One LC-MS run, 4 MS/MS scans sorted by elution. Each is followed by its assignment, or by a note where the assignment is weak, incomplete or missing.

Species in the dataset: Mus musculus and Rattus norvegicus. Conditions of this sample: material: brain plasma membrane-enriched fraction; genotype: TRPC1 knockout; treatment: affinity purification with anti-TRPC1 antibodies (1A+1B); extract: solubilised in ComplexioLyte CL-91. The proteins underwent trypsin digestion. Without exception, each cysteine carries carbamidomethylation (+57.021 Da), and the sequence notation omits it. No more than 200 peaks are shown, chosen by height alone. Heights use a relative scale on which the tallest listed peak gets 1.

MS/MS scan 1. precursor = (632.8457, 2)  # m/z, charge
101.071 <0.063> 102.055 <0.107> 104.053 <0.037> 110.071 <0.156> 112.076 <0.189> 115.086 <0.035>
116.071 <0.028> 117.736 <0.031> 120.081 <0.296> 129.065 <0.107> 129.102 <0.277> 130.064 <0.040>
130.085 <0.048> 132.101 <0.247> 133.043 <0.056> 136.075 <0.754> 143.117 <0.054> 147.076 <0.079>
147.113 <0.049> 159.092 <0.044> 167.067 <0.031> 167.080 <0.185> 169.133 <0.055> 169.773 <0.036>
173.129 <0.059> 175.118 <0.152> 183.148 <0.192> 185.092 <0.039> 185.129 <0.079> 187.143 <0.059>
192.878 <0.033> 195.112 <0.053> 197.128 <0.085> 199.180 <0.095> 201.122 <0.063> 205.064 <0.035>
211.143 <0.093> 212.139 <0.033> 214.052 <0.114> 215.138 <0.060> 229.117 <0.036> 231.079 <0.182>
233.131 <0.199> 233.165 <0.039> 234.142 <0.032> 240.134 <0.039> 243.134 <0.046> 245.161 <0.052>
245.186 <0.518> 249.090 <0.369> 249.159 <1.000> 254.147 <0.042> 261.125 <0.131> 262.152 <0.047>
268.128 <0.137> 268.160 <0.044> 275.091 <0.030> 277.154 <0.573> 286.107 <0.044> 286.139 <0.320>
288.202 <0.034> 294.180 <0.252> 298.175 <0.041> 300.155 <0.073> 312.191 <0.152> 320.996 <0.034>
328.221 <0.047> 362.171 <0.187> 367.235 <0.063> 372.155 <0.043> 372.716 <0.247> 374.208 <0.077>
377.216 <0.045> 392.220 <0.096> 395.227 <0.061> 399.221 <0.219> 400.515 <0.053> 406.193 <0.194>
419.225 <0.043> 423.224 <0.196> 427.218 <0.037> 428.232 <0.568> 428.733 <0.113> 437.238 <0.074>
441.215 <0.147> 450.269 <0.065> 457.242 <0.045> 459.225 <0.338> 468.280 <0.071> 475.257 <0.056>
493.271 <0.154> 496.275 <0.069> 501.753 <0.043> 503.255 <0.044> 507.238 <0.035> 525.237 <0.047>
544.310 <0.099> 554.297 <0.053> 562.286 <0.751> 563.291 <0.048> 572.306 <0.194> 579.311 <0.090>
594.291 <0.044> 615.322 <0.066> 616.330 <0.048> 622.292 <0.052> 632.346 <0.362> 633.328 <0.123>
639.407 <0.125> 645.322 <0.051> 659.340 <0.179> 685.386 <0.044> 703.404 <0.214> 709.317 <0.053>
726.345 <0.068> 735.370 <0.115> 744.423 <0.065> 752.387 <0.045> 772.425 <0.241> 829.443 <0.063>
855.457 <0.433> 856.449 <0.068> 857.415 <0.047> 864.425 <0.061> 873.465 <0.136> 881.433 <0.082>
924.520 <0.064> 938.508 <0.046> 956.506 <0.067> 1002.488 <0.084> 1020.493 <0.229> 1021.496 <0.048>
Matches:
1. YLEK(fo)PITM(ox)LL, 90%
PTMs: formylation on K4 and oxidation on M8
Chemical formula: C59H97N11O17S
Monoisotopic mass: 1263.6785 Da
From protein: Dihydrolipoyllysine-residue acetyltransferase component of pyruvate dehydrogenase complex, mitochondrial (Dlat, Q8BMF4)
Protein's organism: Mus musculus
Marked peaks: 132.101 -> y1+, 245.186 -> y2+, 392.220 -> y3+, 493.271 -> y4+, 703.404 -> y6+, 277.154 -> b2+, 406.193 -> b3+, 562.286 -> b4+, 659.340 -> b5+, 772.425 -> b6+, 873.465 -> b7+, 437.238 -> b7++, 1020.493 -> b8+, 328.221 -> y3-CH4SO+, 374.208 -> y3-H2O+, 475.257 -> y4-H2O+, 639.407 -> y6-CH4SO+, 685.386 -> y6-H2O+, 855.457 -> b7-H2O+, 856.449 -> b7-NH3+, 428.232 -> b7-H2O++, 956.506 -> b8-CH4SO+, 1002.488 -> b8-H2O+, 501.753 -> b8-H2O++, 249.159 -> a2+, 744.423 -> a6+, 183.148 -> internal PI-CO, 187.143 -> internal IT-CO, 197.128 -> internal IT-H2O, 211.143 -> internal PI, 215.138 -> internal IT, 231.079 -> internal TM(ox)-H2O, 233.131 -> internal M(ox)L-CO, 243.134 -> internal LE, 249.090 -> internal TM(ox), 254.147 -> internal K(fo)P, 261.125 -> internal M(ox)L, 268.128 -> internal EK(fo)-H2O, 286.139 -> internal EK(fo), 294.180 -> internal PIT-H2O, 312.191 -> internal PIT, 362.171 -> internal ITM(ox), 367.235 -> internal K(fo)PI, 399.221 -> internal LEK(fo), 459.225 -> internal PITM(ox), 468.280 -> internal K(fo)PIT, 496.275 -> internal LEK(fo)P, 572.306 -> internal PITM(ox)L, 102.055 -> imm. E, 104.053 -> imm. M, 136.075 -> imm. Y, 428.733 -> b7-H2O++ M+1, 563.291 -> b4+ M+1, 1021.496 -> b8+ M+1

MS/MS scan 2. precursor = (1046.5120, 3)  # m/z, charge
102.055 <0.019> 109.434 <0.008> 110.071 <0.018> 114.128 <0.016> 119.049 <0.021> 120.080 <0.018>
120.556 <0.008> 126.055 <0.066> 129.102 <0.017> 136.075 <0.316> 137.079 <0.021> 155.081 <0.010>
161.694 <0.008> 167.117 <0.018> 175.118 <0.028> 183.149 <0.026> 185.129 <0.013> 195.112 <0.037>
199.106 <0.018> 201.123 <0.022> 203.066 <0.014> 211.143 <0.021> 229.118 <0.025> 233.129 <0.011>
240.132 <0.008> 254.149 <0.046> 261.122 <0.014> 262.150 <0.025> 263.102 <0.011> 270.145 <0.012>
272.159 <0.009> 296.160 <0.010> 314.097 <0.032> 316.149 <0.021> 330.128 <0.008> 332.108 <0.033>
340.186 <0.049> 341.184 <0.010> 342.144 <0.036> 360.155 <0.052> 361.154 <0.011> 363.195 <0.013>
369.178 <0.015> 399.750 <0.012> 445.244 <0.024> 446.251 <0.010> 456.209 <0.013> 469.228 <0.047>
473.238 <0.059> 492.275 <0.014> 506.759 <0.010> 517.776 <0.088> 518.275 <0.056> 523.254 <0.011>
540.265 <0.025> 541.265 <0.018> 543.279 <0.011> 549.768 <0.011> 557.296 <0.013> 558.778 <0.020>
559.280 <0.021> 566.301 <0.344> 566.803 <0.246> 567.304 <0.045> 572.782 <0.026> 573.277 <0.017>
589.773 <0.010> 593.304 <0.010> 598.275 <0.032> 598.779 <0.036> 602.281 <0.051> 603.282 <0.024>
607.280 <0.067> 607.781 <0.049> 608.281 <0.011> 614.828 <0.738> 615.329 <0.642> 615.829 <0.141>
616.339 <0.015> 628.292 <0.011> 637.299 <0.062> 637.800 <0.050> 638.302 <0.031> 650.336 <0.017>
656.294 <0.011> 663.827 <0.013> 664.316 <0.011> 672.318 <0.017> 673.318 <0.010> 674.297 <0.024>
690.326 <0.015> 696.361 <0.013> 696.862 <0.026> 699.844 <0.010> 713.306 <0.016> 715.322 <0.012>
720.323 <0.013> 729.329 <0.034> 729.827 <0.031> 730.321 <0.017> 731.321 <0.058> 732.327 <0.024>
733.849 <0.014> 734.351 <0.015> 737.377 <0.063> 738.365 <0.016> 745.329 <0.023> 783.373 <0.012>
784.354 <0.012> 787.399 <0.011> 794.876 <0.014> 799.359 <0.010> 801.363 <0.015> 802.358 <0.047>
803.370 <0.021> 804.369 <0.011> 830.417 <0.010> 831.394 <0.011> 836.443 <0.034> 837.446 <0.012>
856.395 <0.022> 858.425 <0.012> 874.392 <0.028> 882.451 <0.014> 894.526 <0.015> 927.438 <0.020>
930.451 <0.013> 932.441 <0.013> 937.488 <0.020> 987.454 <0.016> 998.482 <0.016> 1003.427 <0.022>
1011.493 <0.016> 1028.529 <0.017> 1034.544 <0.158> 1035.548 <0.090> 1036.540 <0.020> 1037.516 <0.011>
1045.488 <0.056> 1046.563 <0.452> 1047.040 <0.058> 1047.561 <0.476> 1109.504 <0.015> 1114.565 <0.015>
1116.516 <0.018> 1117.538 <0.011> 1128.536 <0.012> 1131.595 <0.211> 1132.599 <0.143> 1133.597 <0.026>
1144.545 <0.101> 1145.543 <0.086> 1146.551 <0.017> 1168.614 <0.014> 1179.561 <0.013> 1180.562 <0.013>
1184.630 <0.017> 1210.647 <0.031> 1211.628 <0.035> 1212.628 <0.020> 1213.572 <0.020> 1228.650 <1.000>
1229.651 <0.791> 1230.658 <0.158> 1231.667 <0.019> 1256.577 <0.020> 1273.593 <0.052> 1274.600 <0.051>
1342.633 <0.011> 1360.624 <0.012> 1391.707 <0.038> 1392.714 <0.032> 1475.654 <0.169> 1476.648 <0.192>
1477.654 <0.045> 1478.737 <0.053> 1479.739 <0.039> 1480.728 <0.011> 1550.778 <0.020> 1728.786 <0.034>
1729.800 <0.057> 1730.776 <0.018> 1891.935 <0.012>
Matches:
1. (fo)-FSPIEEAKDVESDLASYPPPTVSSSLTSR, 70%
2. FS(fo)PIEEAKDVESDLASYPPPTVSSSLTSR, 15%
Marked peaks, taking the likeliest candidate: 175.118 -> y1+, 262.150 -> y2+, 363.195 -> y3+, 650.336 -> y6+, 737.377 -> y7+, 836.443 -> y8+, 937.488 -> y9+, 1034.544 -> y10+, 517.776 -> y10++, 1131.595 -> y11+, 566.301 -> y11++, 1228.650 -> y12+, 614.828 -> y12++, 1391.707 -> y13+, 696.361 -> y13++, 1478.737 -> y14+, 263.102 -> b2+, 360.155 -> b3+, 473.238 -> b4+, 602.281 -> b5+, 731.321 -> b6+, 802.358 -> b7+, 930.451 -> b8+, 1144.545 -> b10+, 572.782 -> b10++, 1273.593 -> b11+, 637.299 -> b11++, 1360.624 -> b12+, 1475.654 -> b13+, 794.876 -> b14++, 1114.565 -> y11-NH3+, 557.296 -> y11-H2O++, 1210.647 -> y12-H2O+, 1211.628 -> y12-NH3+, 342.144 -> b3-H2O+, 713.306 -> b6-H2O+, 784.354 -> b7-H2O+, 1256.577 -> b11-NH3+, 628.292 -> b11-H2O++, 729.329 -> b13-H2O++, 1728.786 -> b16-H2O+, 445.244 -> a4+, 167.117 -> internal PP-CO, 183.149 -> internal PI-CO, 185.129 -> internal LA, 195.112 -> internal PP, 199.106 -> internal PT, 201.123 -> internal TV, 203.066 -> internal SD, 211.143 -> internal PI, 229.118 -> internal VE, 233.129 -> internal YP-CO, 254.149 -> internal LAS-H2O, 261.122 -> internal YP, 272.159 -> internal LAS, 296.160 -> internal PPT, 314.097 -> internal ESD-H2O, 316.149 -> internal VES, 330.128 -> internal EEA, 332.108 -> internal ESD, 340.186 -> internal PIE, 469.228 -> internal PIEE, 492.275 -> internal PPPTV, 540.265 -> internal PIEEA, 102.055 -> imm. E, 120.080 -> imm. F, 136.075 -> imm. Y, 137.079 -> imm. Y M+1, 341.184 -> internal PIE M+1, 361.154 -> b3+ M+1, 446.251 -> a4+ M+1, 518.275 -> y10++ M+1, 541.265 -> internal PIEEA M+1, 566.803 -> y11++ M+1, 567.304 -> y11++ M+2, 573.277 -> b10++ M+1, 603.282 -> b5+ M+1, 615.329 -> y12++ M+1, 615.829 -> y12++ M+2, 616.339 -> y12++ M+3, 637.800 -> b11++ M+1, 638.302 -> b11++ M+2, 729.827 -> b13-H2O++ M+1, 730.321 -> b13-H2O++ M+2, 732.327 -> b6+ M+1, 803.370 -> b7+ M+1, 804.369 -> b7+ M+2, 837.446 -> y8+ M+1, 1035.548 -> y10+ M+1, 1036.540 -> y10+ M+2, 1132.599 -> y11+ M+1, 1133.597 -> y11+ M+2, 1145.543 -> b10+ M+1, 1146.551 -> b10+ M+2, 1212.628 -> y12-NH3+ M+1, 1229.651 -> y12+ M+1, 1230.658 -> y12+ M+2, 1231.667 -> y12+ M+3, 1274.600 -> b11+ M+1, 1392.714 -> y13+ M+1, 1476.648 -> b13+ M+1, 1477.654 -> b13+ M+2, 1479.739 -> y14+ M+1, 1480.728 -> y14+ M+2, 1729.800 -> b16-H2O+ M+1, 1730.776 -> b16-H2O+ M+2

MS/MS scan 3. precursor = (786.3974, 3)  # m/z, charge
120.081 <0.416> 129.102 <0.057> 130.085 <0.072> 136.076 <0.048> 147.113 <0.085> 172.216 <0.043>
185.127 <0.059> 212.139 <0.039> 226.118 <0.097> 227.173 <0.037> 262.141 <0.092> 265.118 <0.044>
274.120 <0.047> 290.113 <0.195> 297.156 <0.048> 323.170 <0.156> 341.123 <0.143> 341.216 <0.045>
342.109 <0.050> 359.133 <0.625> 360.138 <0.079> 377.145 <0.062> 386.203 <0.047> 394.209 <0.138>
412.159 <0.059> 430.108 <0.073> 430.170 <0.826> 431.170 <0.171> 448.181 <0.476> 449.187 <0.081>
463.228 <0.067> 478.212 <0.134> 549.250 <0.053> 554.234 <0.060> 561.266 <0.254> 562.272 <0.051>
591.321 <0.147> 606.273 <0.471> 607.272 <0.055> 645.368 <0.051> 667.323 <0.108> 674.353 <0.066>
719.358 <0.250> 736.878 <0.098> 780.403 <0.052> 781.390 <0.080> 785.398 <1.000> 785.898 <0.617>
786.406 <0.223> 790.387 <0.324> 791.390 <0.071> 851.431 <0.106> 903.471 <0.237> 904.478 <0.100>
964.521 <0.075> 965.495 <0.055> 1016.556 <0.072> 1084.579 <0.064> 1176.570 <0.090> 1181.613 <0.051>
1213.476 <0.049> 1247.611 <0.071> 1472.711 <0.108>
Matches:
1. (fo)-NFSAIINPPQACILAIGASEDK, 90%
PTMs: formylation on the N-terminus
Chemical formula: C103H165N27O34S
Monoisotopic mass: 2356.1733 Da
Marked peaks: 147.113 -> y1+, 262.141 -> y2+, 478.212 -> y4+, 549.250 -> y5+, 606.273 -> y6+, 719.358 -> y7+, 790.387 -> y8+, 903.471 -> y9+, 1016.556 -> y10+, 1176.570 -> y11+, 1247.611 -> y12+, 1472.711 -> y14+, 736.878 -> y14++, 290.113 -> b2+, 377.145 -> b3+, 448.181 -> b4+, 561.266 -> b5+, 674.353 -> b6+, 1181.613 -> b11+, 129.102 -> y1-H2O+, 130.085 -> y1-NH3+, 359.133 -> b3-H2O+, 430.170 -> b4-H2O+, 780.403 -> prec-H2O+++, 786.406 -> prec+++, 185.127 -> internal AI, 226.118 -> internal PQ, 227.173 -> internal II, 274.120 -> internal CI, 297.156 -> internal PQA, 323.170 -> internal PPQ, 341.216 -> internal IIN, 360.138 -> internal QAC, 394.209 -> internal PPQA, 554.234 -> internal PPQAC, 667.323 -> internal PPQACI, 120.081 -> imm. F, 431.170 -> b4-H2O+ M+1, 449.187 -> b4+ M+1, 562.272 -> b5+ M+1, 607.272 -> y6+ M+1, 791.390 -> y8+ M+1, 904.478 -> y9+ M+1

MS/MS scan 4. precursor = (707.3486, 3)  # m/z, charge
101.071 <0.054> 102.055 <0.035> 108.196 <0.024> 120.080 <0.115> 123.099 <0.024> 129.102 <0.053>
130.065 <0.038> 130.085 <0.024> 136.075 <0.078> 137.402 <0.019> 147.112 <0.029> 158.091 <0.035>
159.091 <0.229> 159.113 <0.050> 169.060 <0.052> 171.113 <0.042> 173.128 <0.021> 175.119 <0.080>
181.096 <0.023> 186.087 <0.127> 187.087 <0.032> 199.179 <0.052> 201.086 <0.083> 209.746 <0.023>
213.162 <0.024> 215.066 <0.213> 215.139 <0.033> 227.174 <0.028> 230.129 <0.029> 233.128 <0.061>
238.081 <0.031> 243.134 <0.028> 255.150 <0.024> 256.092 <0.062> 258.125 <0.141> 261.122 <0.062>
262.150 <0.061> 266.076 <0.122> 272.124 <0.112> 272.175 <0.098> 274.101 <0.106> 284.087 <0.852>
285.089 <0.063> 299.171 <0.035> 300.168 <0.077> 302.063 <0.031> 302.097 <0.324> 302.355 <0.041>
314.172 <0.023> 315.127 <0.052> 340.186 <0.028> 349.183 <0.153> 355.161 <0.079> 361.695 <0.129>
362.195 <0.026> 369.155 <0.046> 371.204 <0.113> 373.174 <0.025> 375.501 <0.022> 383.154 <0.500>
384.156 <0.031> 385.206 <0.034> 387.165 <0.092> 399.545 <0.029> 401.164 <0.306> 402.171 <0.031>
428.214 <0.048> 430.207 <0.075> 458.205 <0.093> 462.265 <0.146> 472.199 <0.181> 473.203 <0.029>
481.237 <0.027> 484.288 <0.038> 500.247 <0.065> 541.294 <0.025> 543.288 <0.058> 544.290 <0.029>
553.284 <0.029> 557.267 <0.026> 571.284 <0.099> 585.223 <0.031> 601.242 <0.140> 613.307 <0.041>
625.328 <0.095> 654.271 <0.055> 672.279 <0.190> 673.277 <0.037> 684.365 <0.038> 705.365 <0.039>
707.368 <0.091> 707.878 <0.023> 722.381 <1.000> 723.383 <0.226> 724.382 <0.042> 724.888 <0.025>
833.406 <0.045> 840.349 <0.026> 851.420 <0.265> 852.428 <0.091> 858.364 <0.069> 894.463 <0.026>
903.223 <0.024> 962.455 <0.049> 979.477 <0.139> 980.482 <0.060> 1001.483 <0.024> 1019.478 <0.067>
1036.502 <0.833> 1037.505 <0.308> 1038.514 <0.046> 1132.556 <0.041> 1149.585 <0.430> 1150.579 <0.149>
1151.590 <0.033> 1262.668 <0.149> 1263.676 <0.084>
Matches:
1. (fo)-DASVAEAWLLGQEPYLSSR, 90%
PTMs: formylation on the N-terminus
Chemical formula: C94H142N24O32
Monoisotopic mass: 2119.0222 Da
Marked peaks: 175.119 -> y1+, 262.150 -> y2+, 349.183 -> y3+, 462.265 -> y4+, 625.328 -> y5+, 722.381 -> y6+, 361.695 -> y6++, 851.420 -> y7+, 979.477 -> y8+, 1036.502 -> y9+, 1149.585 -> y10+, 1262.668 -> y11+, 215.066 -> b2+, 302.097 -> b3+, 401.164 -> b4+, 472.199 -> b5+, 601.242 -> b6+, 672.279 -> b7+, 858.364 -> b8+, 158.091 -> y1-NH3+, 833.406 -> y7-H2O+, 962.455 -> y8-NH3+, 481.237 -> y8-H2O++, 1019.478 -> y9-NH3+, 1132.556 -> y10-NH3+, 284.087 -> b3-H2O+, 383.154 -> b4-H2O+, 654.271 -> b7-H2O+, 840.349 -> b8-H2O+, 274.101 -> a3+, 373.174 -> a4+, 171.113 -> internal VA, 186.087 -> internal GQ, 199.179 -> internal LL-CO, 201.086 -> internal AE, 227.174 -> internal LL, 230.129 -> internal AW-CO, 233.128 -> internal PY-CO, 258.125 -> internal AW, 261.122 -> internal PY, 272.124 -> internal AEA, 272.175 -> internal WL-CO, 299.171 -> internal LGQ, 300.168 -> internal WL, 315.127 -> internal GQE, 355.161 -> internal QEP, 369.155 -> internal EAW-H2O, 371.204 -> internal AWL, 387.165 -> internal EAW, 428.214 -> internal LGQE, 458.205 -> internal AEAW, 484.288 -> internal AWLL, 500.247 -> internal EAWL, 101.071 -> imm. Q, 102.055 -> imm. E, 136.075 -> imm. Y, 159.091 -> imm. W, 187.087 -> internal GQ M+1, 285.089 -> b3-H2O+ M+1, 362.195 -> y6++ M+1, 384.156 -> b4-H2O+ M+1, 402.171 -> b4+ M+1, 473.203 -> b5+ M+1, 673.277 -> b7+ M+1, 723.383 -> y6+ M+1, 724.382 -> y6+ M+2, 852.428 -> y7+ M+1, 980.482 -> y8+ M+1, 1037.505 -> y9+ M+1, 1038.514 -> y9+ M+2, 1150.579 -> y10+ M+1, 1151.590 -> y10+ M+2, 1263.676 -> y11+ M+1